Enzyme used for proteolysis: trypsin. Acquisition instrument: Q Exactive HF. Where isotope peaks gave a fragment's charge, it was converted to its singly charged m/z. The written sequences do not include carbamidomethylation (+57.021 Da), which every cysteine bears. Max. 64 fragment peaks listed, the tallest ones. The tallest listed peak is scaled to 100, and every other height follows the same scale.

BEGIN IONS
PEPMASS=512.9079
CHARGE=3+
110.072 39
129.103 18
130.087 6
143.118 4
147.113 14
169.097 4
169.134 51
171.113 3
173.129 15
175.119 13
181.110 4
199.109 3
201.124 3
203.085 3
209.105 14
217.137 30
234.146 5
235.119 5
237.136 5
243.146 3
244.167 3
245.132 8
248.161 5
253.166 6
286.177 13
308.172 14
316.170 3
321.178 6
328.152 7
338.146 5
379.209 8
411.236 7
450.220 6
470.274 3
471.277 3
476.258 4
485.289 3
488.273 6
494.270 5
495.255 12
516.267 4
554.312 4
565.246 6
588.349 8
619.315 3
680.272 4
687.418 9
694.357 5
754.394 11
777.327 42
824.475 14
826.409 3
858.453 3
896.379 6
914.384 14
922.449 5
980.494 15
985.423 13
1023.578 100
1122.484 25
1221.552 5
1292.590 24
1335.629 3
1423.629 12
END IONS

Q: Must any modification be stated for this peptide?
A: None.

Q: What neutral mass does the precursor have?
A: It is 1535.702 Da, since (m/z − 1.00728) × 3 gives that value.

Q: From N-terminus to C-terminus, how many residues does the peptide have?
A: Length: 14 residues.

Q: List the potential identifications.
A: {"LMAVHAHPDDESSK": "near certain, 99%"}

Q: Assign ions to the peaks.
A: [(110.072, "imm(H)"), (129.103, "y1-H2O"), (130.087, "y1-NH3"), (147.113, "y1"), (217.137, "a2"), (234.146, "y2"), (245.132, "b2"), (308.172, "internal-AVH"), (316.170, "b3"), (321.178, "y3"), (379.209, "internal-AVHA"), (450.220, "y4"), (565.246, "y5"), (680.272, "y6"), (777.327, "y7"), (896.379, "y8-H2O"), (914.384, "y8"), (985.423, "y9"), (1122.484, "y10"), (1221.552, "y11"), (1292.590, "y12"), (1423.629, "y13")]